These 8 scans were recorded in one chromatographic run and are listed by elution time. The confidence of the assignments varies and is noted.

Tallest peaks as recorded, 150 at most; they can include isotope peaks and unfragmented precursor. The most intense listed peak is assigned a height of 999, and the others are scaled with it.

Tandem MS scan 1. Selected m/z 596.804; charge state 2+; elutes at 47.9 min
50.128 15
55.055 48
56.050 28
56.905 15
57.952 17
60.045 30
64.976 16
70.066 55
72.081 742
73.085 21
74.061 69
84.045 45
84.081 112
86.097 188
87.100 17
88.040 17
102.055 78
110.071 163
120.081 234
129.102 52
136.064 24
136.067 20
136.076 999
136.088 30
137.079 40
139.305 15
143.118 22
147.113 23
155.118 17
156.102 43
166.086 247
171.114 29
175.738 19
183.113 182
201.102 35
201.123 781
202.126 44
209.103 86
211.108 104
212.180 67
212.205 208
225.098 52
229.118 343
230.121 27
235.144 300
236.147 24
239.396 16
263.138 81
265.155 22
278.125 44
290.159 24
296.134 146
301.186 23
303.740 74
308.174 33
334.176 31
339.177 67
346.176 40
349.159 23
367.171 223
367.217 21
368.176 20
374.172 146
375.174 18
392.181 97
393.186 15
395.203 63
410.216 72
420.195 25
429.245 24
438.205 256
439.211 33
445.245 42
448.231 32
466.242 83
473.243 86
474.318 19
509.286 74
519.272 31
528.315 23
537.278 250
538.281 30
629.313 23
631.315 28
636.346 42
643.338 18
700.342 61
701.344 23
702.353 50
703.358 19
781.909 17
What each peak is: none made
Putative IDs: not identified

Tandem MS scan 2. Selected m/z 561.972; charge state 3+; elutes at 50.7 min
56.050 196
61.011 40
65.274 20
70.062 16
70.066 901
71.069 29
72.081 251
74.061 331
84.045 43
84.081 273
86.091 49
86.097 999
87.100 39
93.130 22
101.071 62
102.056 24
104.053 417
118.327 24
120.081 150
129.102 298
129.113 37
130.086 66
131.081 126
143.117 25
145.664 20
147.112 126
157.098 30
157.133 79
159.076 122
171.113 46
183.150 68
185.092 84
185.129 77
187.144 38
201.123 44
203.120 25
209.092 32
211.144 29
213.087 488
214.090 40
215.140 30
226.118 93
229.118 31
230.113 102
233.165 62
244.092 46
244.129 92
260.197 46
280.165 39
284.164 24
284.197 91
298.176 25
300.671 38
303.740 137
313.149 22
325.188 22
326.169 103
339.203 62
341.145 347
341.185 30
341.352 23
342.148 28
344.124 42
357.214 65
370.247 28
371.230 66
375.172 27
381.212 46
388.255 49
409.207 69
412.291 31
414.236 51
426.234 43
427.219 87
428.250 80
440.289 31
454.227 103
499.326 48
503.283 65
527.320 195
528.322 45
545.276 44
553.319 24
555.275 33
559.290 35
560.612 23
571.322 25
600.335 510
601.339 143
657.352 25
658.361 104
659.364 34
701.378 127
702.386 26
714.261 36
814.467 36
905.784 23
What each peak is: none made
Putative IDs: unidentified

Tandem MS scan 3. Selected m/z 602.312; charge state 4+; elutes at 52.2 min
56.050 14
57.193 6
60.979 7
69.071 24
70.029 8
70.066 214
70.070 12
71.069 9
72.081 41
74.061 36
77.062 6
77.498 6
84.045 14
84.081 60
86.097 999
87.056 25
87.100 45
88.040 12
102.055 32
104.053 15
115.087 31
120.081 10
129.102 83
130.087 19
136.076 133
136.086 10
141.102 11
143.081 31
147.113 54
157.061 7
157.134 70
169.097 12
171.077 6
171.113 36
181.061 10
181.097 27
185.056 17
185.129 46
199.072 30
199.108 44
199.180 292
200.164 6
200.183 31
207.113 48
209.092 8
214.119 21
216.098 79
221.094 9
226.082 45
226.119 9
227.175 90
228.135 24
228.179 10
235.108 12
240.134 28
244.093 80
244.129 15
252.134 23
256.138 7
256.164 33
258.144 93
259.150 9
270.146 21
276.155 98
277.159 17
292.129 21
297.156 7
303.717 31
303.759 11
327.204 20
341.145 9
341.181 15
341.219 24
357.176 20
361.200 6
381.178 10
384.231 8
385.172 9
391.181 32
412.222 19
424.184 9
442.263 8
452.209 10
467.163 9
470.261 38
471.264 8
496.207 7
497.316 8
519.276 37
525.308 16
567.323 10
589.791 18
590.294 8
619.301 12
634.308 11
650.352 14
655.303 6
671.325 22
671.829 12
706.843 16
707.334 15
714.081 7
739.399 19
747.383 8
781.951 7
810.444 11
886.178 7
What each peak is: none made
Putative IDs: no confident match

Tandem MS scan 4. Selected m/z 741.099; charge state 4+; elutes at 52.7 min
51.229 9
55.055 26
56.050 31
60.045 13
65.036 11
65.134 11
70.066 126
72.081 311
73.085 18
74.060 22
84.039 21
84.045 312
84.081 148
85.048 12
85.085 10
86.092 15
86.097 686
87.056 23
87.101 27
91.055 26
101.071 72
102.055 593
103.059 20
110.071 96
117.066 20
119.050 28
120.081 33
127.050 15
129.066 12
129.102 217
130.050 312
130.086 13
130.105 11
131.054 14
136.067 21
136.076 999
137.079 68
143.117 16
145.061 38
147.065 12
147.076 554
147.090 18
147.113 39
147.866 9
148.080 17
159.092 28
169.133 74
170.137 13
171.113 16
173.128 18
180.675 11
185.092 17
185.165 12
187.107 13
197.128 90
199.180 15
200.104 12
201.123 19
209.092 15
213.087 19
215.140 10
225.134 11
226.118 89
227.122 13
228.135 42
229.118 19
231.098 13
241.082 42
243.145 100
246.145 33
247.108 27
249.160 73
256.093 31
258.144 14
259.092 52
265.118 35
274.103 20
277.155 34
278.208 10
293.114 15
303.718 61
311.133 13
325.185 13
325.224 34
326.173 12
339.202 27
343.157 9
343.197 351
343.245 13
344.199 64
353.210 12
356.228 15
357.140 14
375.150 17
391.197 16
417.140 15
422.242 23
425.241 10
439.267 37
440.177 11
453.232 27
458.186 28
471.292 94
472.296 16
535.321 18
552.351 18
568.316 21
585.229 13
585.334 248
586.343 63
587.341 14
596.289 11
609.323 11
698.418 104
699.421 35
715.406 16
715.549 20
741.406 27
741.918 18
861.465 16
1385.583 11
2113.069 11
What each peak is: y1 = 147.076; y2 = 246.145; y3 = 343.197; y4 = 471.292; y5 = 585.334; y6 = 698.418; b2 = 145.061; b3 = 274.103; b4 = 375.150; y1-H2O = 129.066; y1-NH3 = 130.050; y2-H2O = 228.135; y2-NH3 = 229.118; y3-H2O = 325.185; y3-NH3 = 326.173; b2-H2O = 127.050; b3-H2O = 256.093; b4-H2O = 357.140; b5-H2O = 458.186; a2 = 117.066; internal PV-CO = 169.133; internal VS = 187.107; internal PV = 197.128; internal ET-H2O = 213.087; internal ET = 231.098; internal EE-H2O = 241.082; internal NK = 243.145; internal YL-CO = 249.160; internal TGV = 258.144; internal EE = 259.092; internal EY-CO = 265.118; internal YL = 277.155; internal EY = 293.114; internal KPV = 325.224; internal LNK = 356.228; internal YLN = 391.197; internal WDD = 417.140; internal NKPV = 439.267; imm S = 60.045; imm P = 70.066; imm V = 72.081; imm T = 74.060; imm E-H2O = 84.045; imm K-NH3 = 84.081; imm L/I = 86.097; imm N = 87.056; imm Q = 101.071; imm E = 102.055; imm H = 110.071; imm Y = 136.076; imm W = 159.092; imm V isotope = 73.085; imm E-H2O isotope = 85.048; imm K-NH3 isotope = 85.085; imm L/I isotope = 87.101; imm E isotope = 103.059; y1-NH3 isotope = 131.054; imm Y isotope = 137.079; internal PV-CO isotope = 170.137; y3 isotope = 344.199; y4 isotope = 472.296; y5 isotope = 586.343; y5 2nd isotope = 587.341; y6 isotope = 699.421
Putative IDs:
1. GSETTGVKDEVSHWDDVEEYLNKPVQ	fairly high
Formula: C128H193N33O48
Calculated mass: 2960.3676 Da

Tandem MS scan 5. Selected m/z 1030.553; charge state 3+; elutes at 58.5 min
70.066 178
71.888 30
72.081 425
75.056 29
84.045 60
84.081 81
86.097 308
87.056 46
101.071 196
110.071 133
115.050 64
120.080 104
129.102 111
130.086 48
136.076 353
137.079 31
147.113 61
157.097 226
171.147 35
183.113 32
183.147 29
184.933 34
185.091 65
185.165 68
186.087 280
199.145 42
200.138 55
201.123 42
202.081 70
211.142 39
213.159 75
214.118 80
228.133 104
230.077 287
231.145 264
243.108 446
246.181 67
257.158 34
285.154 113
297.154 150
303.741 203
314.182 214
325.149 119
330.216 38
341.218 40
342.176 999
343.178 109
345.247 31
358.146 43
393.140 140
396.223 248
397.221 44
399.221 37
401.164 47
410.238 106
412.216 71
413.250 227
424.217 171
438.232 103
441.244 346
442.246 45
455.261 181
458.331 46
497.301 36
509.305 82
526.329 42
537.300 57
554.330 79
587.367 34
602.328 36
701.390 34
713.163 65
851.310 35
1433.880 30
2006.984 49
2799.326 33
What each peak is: y1 = 147.113; y2 = 246.181; y3 = 345.247; y4 = 458.331; y5 = 587.367; b2 = 157.097; b3 = 214.118; b4 = 342.176; b5 = 441.244; b6 = 554.330; b7 = 701.390; y1-NH3 = 130.086; b4-NH3 = 325.149; b5-NH3 = 424.217; b6-NH3 = 537.300; a2 = 129.102; a4 = 314.182; a5 = 413.250; internal GGQ = 243.108; internal GQV = 285.154; internal QVL = 341.218; internal DGLL = 399.221; internal DDGL = 401.164; imm V = 72.081; imm E-H2O = 84.045; imm K-NH3 = 84.081; imm L/I = 86.097; imm N = 87.056; imm Q = 101.071; imm F = 120.080; b4 isotope = 343.178; b5 isotope = 442.246
Putative IDs:
1. VGGQVLFDDGLLATTVTEKDEANKELVVK with an M+1 precursor	fairly high
Formula: C136H226N34O47
Calculated mass: 3087.6340 Da

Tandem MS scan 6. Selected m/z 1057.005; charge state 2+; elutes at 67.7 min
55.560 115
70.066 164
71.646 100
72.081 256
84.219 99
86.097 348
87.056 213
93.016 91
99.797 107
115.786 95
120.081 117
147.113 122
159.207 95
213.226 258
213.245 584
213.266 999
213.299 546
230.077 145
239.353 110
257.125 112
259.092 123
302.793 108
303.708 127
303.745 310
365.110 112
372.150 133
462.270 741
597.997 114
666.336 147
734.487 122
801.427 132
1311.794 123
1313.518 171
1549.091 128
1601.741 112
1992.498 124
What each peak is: none made
Putative IDs: unassigned

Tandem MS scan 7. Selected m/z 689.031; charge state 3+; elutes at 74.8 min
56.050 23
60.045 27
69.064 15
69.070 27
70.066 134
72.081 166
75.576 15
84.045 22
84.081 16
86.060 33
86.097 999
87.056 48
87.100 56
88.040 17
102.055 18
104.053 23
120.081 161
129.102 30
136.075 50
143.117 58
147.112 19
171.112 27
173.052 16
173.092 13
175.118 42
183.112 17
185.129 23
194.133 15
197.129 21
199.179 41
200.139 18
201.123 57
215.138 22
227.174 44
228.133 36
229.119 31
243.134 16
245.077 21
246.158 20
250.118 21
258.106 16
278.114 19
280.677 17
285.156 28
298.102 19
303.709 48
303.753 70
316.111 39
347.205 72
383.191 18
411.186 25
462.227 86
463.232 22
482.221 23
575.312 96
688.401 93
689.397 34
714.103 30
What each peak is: none made
Putative IDs: no peptide assigned

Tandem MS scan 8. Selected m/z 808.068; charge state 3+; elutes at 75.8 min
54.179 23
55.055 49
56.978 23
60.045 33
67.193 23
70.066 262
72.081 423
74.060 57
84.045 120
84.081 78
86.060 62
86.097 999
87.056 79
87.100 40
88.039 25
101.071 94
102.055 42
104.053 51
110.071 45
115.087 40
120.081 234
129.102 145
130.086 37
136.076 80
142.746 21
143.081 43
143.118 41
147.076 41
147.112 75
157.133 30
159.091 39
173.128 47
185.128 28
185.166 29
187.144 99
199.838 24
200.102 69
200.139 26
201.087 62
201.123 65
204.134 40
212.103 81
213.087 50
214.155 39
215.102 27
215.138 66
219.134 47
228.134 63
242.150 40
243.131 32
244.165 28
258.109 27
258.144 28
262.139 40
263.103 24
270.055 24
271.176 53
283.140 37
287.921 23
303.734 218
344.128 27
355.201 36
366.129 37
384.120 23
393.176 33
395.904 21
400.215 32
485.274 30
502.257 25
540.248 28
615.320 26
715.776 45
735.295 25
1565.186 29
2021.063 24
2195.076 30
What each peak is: none made
Putative IDs: unknown

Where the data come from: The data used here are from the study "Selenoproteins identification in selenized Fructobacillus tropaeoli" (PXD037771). Sampled organism(s): Fructobacillus tropaeoli. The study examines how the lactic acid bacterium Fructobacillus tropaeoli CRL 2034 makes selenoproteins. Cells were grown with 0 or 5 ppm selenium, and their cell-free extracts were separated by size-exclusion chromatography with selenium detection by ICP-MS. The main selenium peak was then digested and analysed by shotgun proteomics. Sample details: strain: CRL 2034; material: cell-free extract; medium: MRSf; time: 24 h growth; extract: size-exclusion chromatography selenium peak fraction, trypsin digest. Enzyme used for proteolysis: trypsin. Spectra were acquired by HCD fragmentation; the instrument was Q Exactive HF.